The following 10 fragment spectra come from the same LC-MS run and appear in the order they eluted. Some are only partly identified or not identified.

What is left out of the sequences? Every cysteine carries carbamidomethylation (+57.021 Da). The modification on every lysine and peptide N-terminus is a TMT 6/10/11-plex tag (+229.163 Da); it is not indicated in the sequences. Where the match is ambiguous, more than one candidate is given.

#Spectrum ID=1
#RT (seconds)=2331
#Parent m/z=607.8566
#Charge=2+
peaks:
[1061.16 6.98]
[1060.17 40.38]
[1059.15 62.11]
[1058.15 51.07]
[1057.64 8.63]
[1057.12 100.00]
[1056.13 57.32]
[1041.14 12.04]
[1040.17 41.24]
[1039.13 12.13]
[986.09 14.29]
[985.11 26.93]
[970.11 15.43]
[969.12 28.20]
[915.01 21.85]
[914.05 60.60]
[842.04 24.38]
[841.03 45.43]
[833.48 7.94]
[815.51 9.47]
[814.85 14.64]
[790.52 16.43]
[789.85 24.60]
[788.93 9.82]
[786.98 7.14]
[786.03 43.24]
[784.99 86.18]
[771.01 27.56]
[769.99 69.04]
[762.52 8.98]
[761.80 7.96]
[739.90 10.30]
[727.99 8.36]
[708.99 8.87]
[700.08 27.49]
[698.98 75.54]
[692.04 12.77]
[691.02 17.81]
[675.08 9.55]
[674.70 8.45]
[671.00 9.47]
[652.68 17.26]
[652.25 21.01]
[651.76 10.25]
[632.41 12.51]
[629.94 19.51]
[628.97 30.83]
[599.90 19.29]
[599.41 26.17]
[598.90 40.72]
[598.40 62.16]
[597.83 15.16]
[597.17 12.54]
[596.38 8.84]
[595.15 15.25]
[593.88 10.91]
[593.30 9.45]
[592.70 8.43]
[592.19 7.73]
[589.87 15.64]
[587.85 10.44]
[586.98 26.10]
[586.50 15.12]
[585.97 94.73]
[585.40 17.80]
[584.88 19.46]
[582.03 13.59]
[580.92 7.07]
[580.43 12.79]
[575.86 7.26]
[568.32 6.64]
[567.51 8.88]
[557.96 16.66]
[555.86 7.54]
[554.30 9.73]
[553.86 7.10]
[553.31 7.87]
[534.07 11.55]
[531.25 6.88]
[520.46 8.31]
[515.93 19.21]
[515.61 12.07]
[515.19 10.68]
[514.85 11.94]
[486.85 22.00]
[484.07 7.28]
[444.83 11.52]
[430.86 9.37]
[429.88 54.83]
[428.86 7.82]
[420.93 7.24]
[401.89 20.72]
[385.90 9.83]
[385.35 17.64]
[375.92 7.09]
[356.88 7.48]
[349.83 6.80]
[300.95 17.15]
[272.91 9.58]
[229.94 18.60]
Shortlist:
1. AQ[+0.9840]GVLAAQAR - 98%
Mass error: +0.4 ppm; Matched intensity: 45%; Bond coverage: 9 of 9; Observed mass: 1213.699 Da; Residues the ladder does not order: none
Peak labels: 444.83 (y4) | 515.93 (y5) | 628.97 (y6) | 727.99 (y7) | 784.99 (y8) | 914.05 (y9) | 300.95 (b1) | 429.88 (b2) | 486.85 (b3) | 585.97 (b4) | 698.98 (b5) | 769.99 (b6) | 841.03 (b7) | 969.12 (b8) | 1040.17 (b9) | 356.88 (y3-NH3) | 272.91 (a1) | 401.89 (a2) | 557.96 (a4) | 598.40 (parent-H2O^2+) | 430.86 (b2 13C) | 700.08 (b5 13C) | 771.01 (b6 13C) | 786.03 (y8 13C) | 842.04 (b7 13C) | 915.01 (y9 13C) | 970.11 (b8 13C) | 1041.14 (b9 13C)

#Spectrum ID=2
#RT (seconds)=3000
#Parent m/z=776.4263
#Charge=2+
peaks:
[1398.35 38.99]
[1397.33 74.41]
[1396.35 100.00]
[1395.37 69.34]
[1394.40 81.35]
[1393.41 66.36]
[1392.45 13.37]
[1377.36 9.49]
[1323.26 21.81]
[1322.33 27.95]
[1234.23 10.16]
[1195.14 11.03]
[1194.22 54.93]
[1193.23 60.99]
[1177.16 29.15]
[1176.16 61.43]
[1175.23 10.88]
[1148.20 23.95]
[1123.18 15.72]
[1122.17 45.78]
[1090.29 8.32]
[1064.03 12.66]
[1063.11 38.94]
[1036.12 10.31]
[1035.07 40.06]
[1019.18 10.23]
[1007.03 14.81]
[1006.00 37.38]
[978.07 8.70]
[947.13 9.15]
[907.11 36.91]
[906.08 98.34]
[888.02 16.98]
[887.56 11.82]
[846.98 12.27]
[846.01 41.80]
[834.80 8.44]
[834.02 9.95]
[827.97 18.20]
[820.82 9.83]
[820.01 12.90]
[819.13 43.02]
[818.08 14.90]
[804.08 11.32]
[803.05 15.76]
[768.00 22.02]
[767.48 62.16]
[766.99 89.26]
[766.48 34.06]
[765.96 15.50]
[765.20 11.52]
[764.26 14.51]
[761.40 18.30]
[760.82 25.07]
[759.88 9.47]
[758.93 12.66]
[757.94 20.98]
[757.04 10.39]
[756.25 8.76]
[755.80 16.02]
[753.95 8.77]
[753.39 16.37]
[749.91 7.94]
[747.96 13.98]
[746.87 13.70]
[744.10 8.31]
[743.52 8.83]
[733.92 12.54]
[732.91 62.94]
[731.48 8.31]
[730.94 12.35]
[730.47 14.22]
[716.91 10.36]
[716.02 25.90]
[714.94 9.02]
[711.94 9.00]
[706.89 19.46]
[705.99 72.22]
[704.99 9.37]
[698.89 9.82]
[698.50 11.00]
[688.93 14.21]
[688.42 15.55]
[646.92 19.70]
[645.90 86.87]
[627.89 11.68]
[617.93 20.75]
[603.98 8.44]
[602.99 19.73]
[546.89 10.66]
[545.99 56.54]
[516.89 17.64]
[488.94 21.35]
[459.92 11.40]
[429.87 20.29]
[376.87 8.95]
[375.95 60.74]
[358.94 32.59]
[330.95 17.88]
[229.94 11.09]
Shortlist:
1. EASESLCGLK - 99%
Mass error: +0.0 ppm; Matched intensity: 53%; Bond coverage: 9 of 9; Observed mass: 1550.838 Da; Residues the ladder does not order: none
Peak labels: 375.95 (y1) | 545.99 (y3) | 705.99 (y4) | 819.13 (y5) | 906.08 (y6) | 1035.07 (y7) | 1122.17 (y8) | 1193.23 (y9) | 358.94 (b1) | 429.87 (b2) | 516.89 (b3) | 645.90 (b4) | 732.91 (b5) | 846.01 (b6) | 1006.00 (b7) | 1063.11 (b8) | 1176.16 (b9) | 1175.23 (y9-H2O) | 627.89 (b4-H2O) | 714.94 (b5-H2O) | 827.97 (b6-H2O) | 617.93 (a4) | 704.99 (a5) | 818.08 (a6) | 1148.20 (a9) | 488.94 (y2 or a3) | 766.99 (parent-H2O^2+) | 376.87 (y1 13C) | 546.89 (y3 13C) | 646.92 (b4 13C) | 706.89 (y4 13C) | 733.92 (b5 13C) | 820.01 (y5 13C) | 846.98 (b6 13C) | 907.11 (y6 13C) | 1007.03 (b7 13C) | 1036.12 (y7 13C) | 1064.03 (b8 13C) | 1123.18 (y8 13C) | 1177.16 (b9 13C) | 1194.22 (y9 13C)

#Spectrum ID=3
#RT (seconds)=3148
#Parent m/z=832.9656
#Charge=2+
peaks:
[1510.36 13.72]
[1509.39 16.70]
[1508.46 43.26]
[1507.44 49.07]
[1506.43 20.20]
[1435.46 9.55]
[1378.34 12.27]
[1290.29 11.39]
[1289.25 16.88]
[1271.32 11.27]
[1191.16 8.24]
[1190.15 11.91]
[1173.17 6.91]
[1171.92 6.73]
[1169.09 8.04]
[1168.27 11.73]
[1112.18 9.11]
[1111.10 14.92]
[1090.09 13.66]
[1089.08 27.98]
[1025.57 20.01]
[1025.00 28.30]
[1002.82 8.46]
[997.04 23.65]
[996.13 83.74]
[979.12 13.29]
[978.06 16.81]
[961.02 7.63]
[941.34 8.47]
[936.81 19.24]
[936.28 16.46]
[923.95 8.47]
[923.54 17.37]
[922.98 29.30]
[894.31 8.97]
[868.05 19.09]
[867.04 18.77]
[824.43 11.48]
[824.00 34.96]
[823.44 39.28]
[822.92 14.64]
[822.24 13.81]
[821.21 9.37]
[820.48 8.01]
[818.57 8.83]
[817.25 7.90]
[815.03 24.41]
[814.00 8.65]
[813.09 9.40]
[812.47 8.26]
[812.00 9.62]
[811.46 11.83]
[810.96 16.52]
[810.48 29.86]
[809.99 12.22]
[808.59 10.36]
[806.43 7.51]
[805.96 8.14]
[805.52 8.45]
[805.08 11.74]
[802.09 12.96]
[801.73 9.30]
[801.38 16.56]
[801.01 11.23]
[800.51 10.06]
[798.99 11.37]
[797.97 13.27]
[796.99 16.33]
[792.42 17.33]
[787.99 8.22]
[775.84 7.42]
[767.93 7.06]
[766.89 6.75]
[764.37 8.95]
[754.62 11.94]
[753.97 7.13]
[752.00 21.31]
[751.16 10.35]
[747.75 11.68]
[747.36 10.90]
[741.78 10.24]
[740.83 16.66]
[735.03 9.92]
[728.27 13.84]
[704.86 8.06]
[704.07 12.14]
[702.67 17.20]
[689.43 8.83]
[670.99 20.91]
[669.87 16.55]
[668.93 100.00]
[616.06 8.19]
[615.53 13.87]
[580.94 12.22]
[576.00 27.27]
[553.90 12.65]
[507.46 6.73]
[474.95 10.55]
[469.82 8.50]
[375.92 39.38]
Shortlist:
1. GPLGDQ[+0.9840]YQTVK - 90%
2. GPLGDQYQ[+0.9840]TVK - 5%
Mass error: -1.2 ppm; Matched intensity: 34%; Bond coverage: 9 of 10; Observed mass: 1663.917 Da; Residues the ladder does not order: P2-L3
Peak labels under the best match: 375.92 (y1) | 474.95 (y2) | 576.00 (y3) | 704.07 (y4) | 867.04 (y5) | 996.13 (y6) | 1111.10 (y7) | 1168.27 (y8) | 1378.34 (y10) | 553.90 (b4) | 668.93 (b5) | 961.02 (b7) | 1089.08 (b8) | 1190.15 (b9) | 1289.25 (b10) | 1173.17 (b9-NH3) | 1271.32 (b10-H2O) | 824.00 (parent-H2O^2+) | 669.87 (b5 13C) | 997.04 (y6 13C) | 1090.09 (b8 13C) | 1112.18 (y7 13C) | 1169.09 (y8 13C) | 1191.16 (b9 13C) | 1290.29 (b10 13C)

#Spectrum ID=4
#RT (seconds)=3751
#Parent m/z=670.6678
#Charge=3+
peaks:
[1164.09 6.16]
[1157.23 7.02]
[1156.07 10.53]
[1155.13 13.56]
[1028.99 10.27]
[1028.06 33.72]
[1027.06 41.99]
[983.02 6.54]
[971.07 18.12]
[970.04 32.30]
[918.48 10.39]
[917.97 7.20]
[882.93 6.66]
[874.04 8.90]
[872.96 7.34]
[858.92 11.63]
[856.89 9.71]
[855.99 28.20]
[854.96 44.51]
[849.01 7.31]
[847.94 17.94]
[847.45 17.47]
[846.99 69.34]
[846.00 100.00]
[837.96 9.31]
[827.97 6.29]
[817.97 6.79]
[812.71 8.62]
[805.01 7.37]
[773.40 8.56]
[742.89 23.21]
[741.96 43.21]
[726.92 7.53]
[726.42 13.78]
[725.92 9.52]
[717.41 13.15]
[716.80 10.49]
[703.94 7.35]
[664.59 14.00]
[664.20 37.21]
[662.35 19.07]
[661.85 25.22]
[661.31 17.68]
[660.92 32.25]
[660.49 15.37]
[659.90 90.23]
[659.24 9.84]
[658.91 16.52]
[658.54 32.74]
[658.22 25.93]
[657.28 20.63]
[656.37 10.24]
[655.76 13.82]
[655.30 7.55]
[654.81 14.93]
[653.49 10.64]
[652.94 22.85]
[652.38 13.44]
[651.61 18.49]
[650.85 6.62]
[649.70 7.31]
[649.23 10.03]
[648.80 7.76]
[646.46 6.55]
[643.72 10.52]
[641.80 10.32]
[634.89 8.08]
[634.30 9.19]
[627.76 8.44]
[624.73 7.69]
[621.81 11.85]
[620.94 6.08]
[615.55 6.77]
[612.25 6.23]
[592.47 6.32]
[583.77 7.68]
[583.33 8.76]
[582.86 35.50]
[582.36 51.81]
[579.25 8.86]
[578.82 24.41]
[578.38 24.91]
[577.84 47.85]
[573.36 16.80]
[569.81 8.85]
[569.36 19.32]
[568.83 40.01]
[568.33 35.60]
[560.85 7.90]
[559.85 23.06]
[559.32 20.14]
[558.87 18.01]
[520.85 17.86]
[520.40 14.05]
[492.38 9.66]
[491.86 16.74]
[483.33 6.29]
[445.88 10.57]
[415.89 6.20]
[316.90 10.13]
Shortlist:
1. GEYYLN[+0.9840]GHWTIEAAR - 98%
Mass error: -1.5 ppm; Matched intensity: 40%; Bond coverage: 11 of 14; Observed mass: 2008.982 Da; Residues the ladder does not order: G1-E2
Peak labels: 316.90 (y3) | 445.88 (y4) | 558.87 (y5) | 659.90 (y6) | 846.00 (y7) | 983.02 (y8) | 491.86 (y8^2+) | 520.40 (y9^2+) | 1155.13 (y10) | 577.84 (y10^2+) | 415.89 (b2) | 741.96 (b4) | 854.96 (b5) | 970.04 (b6) | 1027.06 (b7) | 1164.09 (b8) | 582.36 (b8^2+) | 725.92 (b10^2+) | 917.97 (b14^2+) | 664.20 (parent-H2O^3+) | 742.89 (b4 13C) | 855.99 (b5 13C) | 971.07 (b6 13C) | 1028.06 (b7 13C) | 1156.07 (y10 13C)

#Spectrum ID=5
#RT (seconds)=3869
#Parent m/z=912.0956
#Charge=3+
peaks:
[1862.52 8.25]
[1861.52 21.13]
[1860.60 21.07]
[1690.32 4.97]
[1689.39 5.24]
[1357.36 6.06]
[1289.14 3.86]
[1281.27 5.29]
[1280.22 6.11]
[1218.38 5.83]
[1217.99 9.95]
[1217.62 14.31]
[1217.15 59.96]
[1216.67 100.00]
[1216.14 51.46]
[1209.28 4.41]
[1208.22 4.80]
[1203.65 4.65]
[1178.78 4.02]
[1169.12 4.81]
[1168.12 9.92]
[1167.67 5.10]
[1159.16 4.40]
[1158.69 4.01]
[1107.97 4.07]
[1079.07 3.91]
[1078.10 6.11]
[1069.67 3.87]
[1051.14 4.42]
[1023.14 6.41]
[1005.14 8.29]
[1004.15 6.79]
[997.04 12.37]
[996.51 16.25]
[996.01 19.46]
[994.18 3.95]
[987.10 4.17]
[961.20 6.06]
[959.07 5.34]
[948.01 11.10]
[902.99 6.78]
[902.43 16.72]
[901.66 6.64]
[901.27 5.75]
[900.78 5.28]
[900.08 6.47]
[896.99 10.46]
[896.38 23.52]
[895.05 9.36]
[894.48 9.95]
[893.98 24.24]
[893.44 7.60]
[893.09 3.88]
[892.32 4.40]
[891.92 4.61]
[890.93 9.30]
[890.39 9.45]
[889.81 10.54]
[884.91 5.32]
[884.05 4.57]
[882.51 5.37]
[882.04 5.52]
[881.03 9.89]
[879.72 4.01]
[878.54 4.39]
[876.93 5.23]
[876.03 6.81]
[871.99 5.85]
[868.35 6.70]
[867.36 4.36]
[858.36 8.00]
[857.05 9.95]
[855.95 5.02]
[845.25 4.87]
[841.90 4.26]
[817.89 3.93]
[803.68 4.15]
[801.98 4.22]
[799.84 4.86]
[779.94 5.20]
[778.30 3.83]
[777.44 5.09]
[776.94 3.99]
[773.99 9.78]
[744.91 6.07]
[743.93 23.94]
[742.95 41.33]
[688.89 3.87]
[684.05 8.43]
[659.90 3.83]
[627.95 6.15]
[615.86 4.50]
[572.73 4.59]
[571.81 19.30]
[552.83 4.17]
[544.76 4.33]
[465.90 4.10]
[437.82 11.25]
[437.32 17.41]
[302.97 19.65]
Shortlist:
1. VAVEDGGFYTCVAFN[+0.9840]GQDRDQR - 65%
2. VAVEDGGFYTCVAFNGQ[+0.9840]DRDQR - 15%
Observed mass: 2733.265 Da
Peak labels under the best match: 302.97 (y2) | 437.32 (y7^2+) | 996.01 (y17^2+) | 1168.12 (y20^2+) | 742.95 (b5) | 1004.15 (b8) | 1860.60 (b15) | 1216.67 (b20^2+) | 1280.22 (b21^2+) | 743.93 (b5 13C) | 1861.52 (b15 13C)

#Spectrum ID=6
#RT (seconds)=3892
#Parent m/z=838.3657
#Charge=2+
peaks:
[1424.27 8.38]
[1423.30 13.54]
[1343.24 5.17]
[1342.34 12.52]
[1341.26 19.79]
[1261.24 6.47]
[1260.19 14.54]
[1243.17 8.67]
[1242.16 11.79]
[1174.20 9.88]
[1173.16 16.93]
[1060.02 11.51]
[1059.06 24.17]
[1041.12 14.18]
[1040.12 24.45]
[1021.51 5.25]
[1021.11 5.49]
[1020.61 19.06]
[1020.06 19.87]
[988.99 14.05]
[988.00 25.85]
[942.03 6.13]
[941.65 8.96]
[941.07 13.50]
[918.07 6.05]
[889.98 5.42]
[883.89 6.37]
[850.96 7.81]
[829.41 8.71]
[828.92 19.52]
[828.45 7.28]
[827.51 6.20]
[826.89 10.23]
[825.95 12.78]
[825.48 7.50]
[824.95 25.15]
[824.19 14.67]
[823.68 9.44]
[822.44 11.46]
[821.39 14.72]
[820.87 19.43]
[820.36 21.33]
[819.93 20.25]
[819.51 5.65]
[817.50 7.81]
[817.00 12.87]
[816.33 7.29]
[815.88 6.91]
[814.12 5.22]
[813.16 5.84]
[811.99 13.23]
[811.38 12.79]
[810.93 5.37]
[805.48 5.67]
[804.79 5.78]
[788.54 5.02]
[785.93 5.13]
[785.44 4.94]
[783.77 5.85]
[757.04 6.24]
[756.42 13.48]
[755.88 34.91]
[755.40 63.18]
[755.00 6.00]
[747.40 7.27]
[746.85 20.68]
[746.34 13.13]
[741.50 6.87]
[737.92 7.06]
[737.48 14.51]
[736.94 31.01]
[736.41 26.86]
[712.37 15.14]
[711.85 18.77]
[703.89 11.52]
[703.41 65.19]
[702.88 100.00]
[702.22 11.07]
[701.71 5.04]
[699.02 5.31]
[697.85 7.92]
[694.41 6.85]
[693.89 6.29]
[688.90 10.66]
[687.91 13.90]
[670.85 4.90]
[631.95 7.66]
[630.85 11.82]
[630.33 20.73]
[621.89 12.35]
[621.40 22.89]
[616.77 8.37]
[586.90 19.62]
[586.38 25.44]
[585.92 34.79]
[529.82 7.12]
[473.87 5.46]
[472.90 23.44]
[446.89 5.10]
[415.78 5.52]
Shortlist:
1. GTCNYYANSYSF - 60%
Observed mass: 1674.717 Da
Peak labels: 415.78 (y3) | 616.77 (y5) | 687.91 (y6) | 850.96 (y7) | 824.95 (b5) | 988.00 (b6) | 1059.06 (b7) | 1173.16 (b8) | 1260.19 (b9) | 1423.30 (b10) | 670.85 (y6-NH3) | 529.82 (b3-H2O) | 1242.16 (b9-H2O) | 828.92 (parent-H2O^2+) | 988.99 (b6 13C) | 1060.02 (b7 13C) | 1174.20 (b8 13C) | 1261.24 (b9 13C) | 1424.27 (b10 13C)

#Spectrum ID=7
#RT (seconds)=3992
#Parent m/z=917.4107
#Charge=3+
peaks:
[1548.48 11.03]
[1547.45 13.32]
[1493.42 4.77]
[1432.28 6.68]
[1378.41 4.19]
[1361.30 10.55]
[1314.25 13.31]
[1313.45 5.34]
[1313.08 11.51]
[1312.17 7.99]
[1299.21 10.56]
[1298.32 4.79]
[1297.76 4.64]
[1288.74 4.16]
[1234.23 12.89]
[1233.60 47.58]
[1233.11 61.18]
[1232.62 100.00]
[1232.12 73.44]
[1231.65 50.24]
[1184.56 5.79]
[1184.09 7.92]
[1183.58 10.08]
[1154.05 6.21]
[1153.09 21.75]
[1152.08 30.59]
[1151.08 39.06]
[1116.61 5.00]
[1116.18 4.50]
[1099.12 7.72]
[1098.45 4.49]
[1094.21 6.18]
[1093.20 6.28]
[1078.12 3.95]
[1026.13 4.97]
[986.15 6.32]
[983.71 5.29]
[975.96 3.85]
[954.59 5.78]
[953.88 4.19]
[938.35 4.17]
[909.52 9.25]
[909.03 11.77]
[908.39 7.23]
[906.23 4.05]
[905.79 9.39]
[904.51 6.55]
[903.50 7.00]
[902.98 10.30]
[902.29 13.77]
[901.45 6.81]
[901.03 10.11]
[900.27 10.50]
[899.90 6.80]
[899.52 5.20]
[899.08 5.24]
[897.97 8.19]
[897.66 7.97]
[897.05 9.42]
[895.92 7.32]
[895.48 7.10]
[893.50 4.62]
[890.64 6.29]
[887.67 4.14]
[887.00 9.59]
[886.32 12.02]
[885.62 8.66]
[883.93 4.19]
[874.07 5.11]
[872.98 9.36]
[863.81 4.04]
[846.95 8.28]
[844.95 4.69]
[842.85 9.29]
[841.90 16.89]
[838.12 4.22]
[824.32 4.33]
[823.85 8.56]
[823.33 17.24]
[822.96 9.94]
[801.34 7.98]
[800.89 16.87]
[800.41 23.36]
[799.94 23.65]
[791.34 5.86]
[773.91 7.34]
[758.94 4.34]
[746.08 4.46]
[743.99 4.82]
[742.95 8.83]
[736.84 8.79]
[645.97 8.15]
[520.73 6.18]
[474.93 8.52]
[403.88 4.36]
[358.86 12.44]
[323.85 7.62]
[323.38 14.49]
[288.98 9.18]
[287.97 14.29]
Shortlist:
1. ECYCPPDFPSALYCDSRN[+0.9840]LR - 55%
Observed mass: 2749.210 Da
Peak labels: 287.97 (y2) | 645.97 (y5) | 323.38 (y5^2+) | 799.94 (y13^2+) | 954.59 (y16^2+) | 1116.18 (y18^2+) | 358.86 (b1) | 841.90 (b4) | 1151.08 (b7) | 1298.32 (b8) | 1232.12 (b18^2+) | 842.85 (b4 13C) | 1152.08 (b7 13C)

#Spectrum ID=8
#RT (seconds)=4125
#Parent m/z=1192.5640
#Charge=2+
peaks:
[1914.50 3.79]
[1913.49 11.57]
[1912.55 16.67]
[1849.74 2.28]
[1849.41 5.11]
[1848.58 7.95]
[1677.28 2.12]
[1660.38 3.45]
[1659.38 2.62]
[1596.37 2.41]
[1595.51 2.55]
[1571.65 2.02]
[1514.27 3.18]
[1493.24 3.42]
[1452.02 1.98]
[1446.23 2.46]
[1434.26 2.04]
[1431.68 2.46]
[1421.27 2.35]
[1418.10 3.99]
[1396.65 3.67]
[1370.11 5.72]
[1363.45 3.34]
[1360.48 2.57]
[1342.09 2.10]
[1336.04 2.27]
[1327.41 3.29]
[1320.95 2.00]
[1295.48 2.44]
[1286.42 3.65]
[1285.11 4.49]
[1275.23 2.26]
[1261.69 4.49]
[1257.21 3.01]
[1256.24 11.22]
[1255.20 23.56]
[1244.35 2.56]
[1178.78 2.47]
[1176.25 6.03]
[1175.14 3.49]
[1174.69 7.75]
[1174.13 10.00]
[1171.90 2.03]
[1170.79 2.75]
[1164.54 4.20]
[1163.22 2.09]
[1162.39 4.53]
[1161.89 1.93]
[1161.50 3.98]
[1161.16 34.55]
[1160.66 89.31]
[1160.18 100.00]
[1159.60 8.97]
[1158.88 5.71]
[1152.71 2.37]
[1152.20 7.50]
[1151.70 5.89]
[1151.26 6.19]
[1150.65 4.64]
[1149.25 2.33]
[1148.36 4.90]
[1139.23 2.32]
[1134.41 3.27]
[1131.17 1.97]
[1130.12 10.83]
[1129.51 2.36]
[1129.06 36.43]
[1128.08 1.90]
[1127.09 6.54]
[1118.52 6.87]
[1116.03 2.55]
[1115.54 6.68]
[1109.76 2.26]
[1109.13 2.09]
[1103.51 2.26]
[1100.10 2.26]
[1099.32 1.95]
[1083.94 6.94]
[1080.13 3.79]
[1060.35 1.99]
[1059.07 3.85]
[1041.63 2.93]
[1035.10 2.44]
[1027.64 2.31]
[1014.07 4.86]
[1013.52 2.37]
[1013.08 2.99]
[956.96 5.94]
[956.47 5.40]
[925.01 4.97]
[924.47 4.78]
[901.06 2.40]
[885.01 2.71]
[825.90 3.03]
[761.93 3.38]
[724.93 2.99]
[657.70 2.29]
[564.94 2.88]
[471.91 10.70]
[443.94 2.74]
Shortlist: not identified
Observed mass: 2383.113 Da

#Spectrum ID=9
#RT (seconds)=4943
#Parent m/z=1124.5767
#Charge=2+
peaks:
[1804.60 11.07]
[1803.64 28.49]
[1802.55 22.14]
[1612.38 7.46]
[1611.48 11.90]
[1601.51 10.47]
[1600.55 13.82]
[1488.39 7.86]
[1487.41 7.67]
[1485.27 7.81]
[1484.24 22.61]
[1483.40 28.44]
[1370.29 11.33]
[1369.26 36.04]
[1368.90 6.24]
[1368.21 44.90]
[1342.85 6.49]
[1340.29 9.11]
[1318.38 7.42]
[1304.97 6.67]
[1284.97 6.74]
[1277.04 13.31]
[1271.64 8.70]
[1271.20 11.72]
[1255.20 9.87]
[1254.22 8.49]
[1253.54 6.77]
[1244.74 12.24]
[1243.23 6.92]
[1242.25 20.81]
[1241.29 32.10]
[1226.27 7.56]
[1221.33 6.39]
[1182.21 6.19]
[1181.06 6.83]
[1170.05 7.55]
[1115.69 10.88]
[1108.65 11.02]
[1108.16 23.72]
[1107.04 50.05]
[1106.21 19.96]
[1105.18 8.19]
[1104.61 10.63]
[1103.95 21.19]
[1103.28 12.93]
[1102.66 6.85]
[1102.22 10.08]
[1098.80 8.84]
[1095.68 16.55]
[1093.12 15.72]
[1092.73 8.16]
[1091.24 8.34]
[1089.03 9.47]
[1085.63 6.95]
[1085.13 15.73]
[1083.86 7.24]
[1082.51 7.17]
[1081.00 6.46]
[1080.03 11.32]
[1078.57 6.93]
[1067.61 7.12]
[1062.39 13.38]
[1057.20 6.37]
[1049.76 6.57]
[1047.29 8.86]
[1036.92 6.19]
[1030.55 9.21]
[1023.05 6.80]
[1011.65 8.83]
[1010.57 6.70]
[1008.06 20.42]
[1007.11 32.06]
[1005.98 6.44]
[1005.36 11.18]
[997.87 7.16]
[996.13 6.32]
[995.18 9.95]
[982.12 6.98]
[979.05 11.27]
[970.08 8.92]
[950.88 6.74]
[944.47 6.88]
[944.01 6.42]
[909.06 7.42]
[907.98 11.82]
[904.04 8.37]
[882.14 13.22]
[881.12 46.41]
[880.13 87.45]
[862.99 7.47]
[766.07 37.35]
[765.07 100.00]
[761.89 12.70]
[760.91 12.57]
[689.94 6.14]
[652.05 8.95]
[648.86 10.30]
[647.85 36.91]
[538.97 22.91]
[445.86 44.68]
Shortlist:
1. TDSDIFVN[+0.9840]MDN[+0.9840]LIYK - 95%
Mass error: +0.1 ppm; Matched intensity: 50%; Bond coverage: 10 of 14; Observed mass: 2247.139 Da; Residues the ladder does not order: T1-D2, S3-D4, N8-M9, Y14-K15
Peak labels: 538.97 (y2) | 652.05 (y3) | 765.07 (y4) | 880.13 (y5) | 995.18 (y6) | 1241.29 (y8) | 1340.29 (y9) | 1487.41 (y10) | 1600.55 (y11) | 1802.55 (y13) | 445.86 (b2) | 647.85 (b4) | 760.91 (b5) | 907.98 (b6) | 1007.11 (b7) | 1368.21 (b10) | 1483.40 (b11) | 648.86 (b4 13C) | 766.07 (y4 13C) | 881.12 (y5 13C) | 909.06 (b6 13C) | 996.13 (y6 13C) | 1008.06 (b7 13C) | 1242.25 (y8 13C) | 1484.24 (b11 13C) | 1488.39 (y10 13C) | 1601.51 (y11 13C) | 1803.64 (y13 13C)

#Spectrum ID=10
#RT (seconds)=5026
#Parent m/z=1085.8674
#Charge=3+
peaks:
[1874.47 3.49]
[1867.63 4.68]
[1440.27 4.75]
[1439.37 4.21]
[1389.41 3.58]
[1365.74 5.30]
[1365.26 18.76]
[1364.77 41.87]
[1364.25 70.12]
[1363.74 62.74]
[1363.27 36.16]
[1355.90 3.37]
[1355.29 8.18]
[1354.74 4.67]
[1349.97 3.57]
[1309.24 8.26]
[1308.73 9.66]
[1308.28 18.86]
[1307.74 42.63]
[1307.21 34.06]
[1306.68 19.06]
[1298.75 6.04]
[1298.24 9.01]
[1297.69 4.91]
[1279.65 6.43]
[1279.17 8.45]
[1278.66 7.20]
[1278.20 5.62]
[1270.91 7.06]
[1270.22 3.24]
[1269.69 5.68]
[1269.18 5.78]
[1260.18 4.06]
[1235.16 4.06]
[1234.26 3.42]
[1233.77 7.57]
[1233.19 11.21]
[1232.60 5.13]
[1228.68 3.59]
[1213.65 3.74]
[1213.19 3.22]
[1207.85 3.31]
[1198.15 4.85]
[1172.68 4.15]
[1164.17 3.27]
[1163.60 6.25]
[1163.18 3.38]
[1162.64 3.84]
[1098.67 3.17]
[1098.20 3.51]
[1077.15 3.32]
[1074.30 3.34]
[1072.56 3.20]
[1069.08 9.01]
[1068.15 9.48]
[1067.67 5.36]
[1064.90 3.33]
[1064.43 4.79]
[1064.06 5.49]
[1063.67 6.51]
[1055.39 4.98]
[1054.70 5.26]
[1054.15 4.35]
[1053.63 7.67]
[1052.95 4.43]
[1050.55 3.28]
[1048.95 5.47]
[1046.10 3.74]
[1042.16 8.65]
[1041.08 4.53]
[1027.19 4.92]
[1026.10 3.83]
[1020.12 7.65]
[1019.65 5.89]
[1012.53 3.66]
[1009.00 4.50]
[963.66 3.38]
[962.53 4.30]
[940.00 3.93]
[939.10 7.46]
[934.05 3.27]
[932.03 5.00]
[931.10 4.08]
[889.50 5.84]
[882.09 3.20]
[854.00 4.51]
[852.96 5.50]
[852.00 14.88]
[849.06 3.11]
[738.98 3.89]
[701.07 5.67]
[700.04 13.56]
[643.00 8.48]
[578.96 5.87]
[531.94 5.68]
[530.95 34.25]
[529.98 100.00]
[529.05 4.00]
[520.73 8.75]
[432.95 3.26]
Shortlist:
1. SVYCISSDGAGIQEAVEEAECAGLPGK - 99%
Mass error: -1.1 ppm; Matched intensity: 36%; Bond coverage: 15 of 26; Observed mass: 3254.580 Da; Residues the ladder does not order: S1-Y3, D8-G9, A10-I12, Q13-V16, E18-A19, C21-A22, G26-K27
Peak labels: 432.95 (y2) | 529.98 (y3) | 643.00 (y4) | 700.04 (y5) | 931.10 (y7) | 1260.18 (y10) | 1389.41 (y11) | 578.96 (b3) | 738.98 (b4) | 852.00 (b5) | 939.10 (b6) | 1026.10 (b7) | 1198.15 (b9) | 1439.37 (b12) | 1098.20 (b19^2+) | 1307.21 (b23^2+) | 1363.74 (b24^2+) | 1042.16 (y8-H2O) | 530.95 (y3 13C) | 701.07 (y5 13C) | 852.96 (b5 13C) | 940.00 (b6 13C)

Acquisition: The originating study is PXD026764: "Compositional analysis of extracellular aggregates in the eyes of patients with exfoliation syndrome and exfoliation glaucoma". Sample organism: Homo sapiens. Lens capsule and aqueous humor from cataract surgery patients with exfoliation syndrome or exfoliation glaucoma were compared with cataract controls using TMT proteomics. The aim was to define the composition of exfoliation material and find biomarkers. Sample conditions: material: lens capsule; fraction: 21% acetonitrile elution step. Proteins were cut into peptides with trypsin. The instrument in this experiment was Orbitrap Fusion; ions were fragmented by CID. MS2 resolution: low (0.5 m/z tolerance).